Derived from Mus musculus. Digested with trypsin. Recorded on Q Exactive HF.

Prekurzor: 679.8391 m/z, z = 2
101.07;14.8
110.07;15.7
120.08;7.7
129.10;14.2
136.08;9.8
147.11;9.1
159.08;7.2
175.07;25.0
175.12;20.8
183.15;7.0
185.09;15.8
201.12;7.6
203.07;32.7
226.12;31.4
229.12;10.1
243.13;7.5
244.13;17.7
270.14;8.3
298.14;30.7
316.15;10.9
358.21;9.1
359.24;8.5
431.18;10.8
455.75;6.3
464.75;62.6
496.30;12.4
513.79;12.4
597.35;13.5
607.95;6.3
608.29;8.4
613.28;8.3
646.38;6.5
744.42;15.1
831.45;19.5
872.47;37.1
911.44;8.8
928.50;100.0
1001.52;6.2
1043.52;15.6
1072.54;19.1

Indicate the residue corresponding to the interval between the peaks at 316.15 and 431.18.
The residue matching the gap of 115.03 is aspartate (D), residue mass 115.03.

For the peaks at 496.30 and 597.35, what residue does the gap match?
The interval measures 101.05 and matches threonine (T), residue mass 101.05.

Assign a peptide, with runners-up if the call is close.
DSLDPSFTHALR - 0.99

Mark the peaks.
* 110.07 = imm(H)
* 120.08 = imm(F)
* 175.07 = a(2)
* 175.12 = y(1)
* 185.09 = PS internal
* 201.12 = SL internal
* 203.07 = b(2)
* 229.12 = LD internal
* 298.14 = b(3)-18
* 316.15 = b(3)
* 359.24 = y(3)
* 431.18 = b(4)
* 455.75 = y(8)-18(2+)
* 464.75 = y(8)(2+)
* 496.30 = y(4)
* 597.35 = y(5)
* 744.42 = y(6)
* 831.45 = y(7)
* 928.50 = y(8)
* 1043.52 = y(9)

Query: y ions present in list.
y1, y3, y4, y5, y6, y7, y8 and y9.

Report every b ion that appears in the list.
b2, b3 and b4.

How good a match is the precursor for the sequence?
The calculated value is m/z 679.8386, and the resulting error is +0.7 ppm.

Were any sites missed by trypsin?
No.